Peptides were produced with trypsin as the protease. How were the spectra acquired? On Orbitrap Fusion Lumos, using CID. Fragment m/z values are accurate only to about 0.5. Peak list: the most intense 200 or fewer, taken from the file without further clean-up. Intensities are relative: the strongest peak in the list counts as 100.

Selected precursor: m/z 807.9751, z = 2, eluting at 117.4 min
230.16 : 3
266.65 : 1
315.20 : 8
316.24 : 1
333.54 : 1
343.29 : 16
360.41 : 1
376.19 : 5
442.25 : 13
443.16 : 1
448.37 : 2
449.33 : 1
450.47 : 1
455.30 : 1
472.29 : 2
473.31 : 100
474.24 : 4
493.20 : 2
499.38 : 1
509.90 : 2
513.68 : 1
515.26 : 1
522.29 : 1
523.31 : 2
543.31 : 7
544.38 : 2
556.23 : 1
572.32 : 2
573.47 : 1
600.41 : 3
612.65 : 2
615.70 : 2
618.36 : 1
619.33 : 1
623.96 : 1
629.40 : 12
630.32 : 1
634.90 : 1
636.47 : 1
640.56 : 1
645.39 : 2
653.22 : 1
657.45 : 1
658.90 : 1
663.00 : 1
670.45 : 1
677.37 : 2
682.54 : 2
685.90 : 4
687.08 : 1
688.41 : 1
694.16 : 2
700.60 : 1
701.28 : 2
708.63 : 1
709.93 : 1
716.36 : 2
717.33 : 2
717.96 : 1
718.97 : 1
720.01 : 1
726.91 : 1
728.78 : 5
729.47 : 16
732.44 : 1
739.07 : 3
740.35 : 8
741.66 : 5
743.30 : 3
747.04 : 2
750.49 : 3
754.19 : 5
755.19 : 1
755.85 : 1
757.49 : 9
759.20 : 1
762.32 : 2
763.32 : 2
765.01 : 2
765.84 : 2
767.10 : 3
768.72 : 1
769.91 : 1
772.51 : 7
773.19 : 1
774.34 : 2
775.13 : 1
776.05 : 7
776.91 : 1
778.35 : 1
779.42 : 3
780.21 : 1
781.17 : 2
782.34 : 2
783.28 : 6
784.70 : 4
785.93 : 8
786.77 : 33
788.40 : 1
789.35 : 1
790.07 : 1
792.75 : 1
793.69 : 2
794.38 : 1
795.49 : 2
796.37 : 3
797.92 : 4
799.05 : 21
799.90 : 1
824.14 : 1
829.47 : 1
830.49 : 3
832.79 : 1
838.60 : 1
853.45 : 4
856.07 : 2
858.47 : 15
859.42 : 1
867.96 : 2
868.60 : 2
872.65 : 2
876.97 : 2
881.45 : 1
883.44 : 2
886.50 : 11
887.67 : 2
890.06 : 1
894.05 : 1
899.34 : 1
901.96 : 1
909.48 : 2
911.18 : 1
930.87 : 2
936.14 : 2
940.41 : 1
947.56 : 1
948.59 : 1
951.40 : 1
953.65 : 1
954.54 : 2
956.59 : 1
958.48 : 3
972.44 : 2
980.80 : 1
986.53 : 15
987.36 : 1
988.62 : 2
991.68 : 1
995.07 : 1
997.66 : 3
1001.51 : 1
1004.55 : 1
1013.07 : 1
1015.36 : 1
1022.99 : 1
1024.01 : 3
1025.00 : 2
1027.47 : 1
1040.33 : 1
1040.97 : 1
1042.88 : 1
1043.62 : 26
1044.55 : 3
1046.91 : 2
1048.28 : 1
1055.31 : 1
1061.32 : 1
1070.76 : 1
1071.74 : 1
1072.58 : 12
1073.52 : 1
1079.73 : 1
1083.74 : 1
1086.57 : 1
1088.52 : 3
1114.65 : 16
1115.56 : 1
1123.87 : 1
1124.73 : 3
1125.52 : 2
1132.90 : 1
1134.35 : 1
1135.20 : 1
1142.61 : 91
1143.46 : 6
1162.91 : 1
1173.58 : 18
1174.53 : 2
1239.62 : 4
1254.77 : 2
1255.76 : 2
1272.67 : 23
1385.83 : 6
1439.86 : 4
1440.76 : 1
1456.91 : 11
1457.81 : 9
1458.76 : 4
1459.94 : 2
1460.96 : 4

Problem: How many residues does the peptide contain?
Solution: Length: 11 residues.

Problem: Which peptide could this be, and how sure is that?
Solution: (+229.16)-IVTGEEQGVPK(+229.16) 99%

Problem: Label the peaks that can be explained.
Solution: a1 (315.20) | b1 (343.29) | y1 (376.19) | b2 (442.25) | b2 M+1 (443.16) | y2 (473.31) | y2 M+1 (474.24) | b3 (543.31) | b3 M+1 (544.38) | b4 (600.41) | y4 (629.40) | y4 M+1 (630.32) | b5 (729.47) | y5-NH3 (740.35) | y5 (757.49) | precursor-H2O(2+) (799.05) | a6 (830.49) | b6 (858.47) | b6 M+1 (859.42) | y6 (886.50) | y6 M+1 (887.67) | a7 (958.48) | b7 (986.53) | b7 M+1 (987.36) | b8 (1043.62) | b8 M+1 (1044.55) | y8 (1072.58) | y8 M+1 (1073.52) | a9 (1114.65) | b9-H2O (1124.73) | b9 (1142.61) | b9 M+1 (1143.46) | y9 (1173.58) | y9 M+1 (1174.53) | b10 (1239.62) | y10 (1272.67)

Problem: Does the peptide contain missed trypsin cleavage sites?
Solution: No.